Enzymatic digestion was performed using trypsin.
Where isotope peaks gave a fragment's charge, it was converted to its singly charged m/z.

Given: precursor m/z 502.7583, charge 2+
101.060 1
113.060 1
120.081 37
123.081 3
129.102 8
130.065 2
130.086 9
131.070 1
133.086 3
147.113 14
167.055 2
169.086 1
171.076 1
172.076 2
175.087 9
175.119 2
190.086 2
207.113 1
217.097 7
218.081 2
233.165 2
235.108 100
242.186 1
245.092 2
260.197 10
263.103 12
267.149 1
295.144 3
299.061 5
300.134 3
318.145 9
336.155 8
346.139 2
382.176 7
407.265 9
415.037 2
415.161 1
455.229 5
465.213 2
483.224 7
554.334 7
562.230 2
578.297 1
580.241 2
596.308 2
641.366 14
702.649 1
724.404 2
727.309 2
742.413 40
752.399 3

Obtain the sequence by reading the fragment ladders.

The precursor m/z of 502.7583 at charge 2+ translates to a neutral mass of 1003.502 Da.

y series, reading in from the C-terminus, initial value water plus a proton (19.018):
y1 147.113: +128.095 = K
y2 260.197: +113.084 = L/I
y3 407.265: +147.068 = F
y4 554.334: +147.069 = F
y5 641.366: +87.032 = S
y6 742.413: +101.047 = T
Interval from the last y ion to the full peptide (MH+): 262.10 = tentatively D + F, or M + M, order unknown

Reading, N- to C-terminus: <gap 262.10>TSFFLK (unresolved stretches are given as masses). Any L could be I.

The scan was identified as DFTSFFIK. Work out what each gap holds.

262.10 = DF (calculated 262.095)
The whole peptide comes to 1003.501 Da, against 1003.502 measured.

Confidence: very strong, 99%
Fragment ions:
235.108	a2+
742.413	y6+
120.081	immonium F
147.113	y1+
641.366	y5+
263.103	b2+
260.197	y2+
130.086	y1-NH3+
407.265	y3+
336.155	a3+
129.102	y1-H2O+
554.334	y4+
483.224	internal FTSF
382.176	internal SFF
295.144	internal FF
346.139	b3-H2O+
724.404	y6-H2O+
727.309	b6-H2O+
245.092	b2-H2O+
580.241	b5-H2O+
242.186	y2-H2O+
267.149	internal FF-CO